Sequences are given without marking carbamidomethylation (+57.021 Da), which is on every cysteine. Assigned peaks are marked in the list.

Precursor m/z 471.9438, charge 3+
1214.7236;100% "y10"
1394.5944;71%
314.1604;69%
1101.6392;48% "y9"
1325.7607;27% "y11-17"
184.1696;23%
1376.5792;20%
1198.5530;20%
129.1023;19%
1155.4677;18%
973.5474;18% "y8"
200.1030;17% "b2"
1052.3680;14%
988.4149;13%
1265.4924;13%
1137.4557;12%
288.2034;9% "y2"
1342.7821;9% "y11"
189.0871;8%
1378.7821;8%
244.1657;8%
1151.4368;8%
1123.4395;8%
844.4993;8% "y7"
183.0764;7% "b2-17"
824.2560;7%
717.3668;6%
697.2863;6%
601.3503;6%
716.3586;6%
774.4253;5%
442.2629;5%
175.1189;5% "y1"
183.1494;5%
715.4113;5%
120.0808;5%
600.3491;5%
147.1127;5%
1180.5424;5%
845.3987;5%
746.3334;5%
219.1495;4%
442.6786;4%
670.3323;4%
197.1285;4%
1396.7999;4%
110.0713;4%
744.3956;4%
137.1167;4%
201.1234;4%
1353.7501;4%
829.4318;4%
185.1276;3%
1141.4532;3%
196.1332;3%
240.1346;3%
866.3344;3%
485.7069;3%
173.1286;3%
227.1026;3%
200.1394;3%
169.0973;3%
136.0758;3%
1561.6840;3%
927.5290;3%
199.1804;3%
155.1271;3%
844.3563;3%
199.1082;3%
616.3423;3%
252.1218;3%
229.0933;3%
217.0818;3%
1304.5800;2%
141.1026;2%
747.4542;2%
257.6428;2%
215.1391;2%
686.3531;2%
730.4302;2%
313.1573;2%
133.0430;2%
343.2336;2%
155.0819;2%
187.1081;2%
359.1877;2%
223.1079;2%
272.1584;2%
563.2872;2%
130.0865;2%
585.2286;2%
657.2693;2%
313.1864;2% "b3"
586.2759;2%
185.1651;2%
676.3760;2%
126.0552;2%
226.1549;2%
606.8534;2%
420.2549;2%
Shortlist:
1. AQIKESLRAELR (confidence 0.99)
Molecular formula: C60H108N20O19; Precursor mass error: -0.3 ppm; Bond coverage: 7 of 11; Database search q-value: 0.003; Observed mass: 1412.810 Da; Residues whose order the peaks leave open: S6-E10

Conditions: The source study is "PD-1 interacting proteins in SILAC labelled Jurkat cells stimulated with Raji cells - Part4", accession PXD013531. Sample: Homo sapiens. Experimental condition: strain: Jurkat T cells with heavy-labelled Raji B cells; material: PD-1-OST affinity-purified complexes from cell lysate; extract: Strep-Tactin affinity purification. Digestion of the proteins employed trypsin. Spectrometer: Orbitrap Fusion Lumos. Fragments with a clear isotope pattern were recalculated as singly charged ions.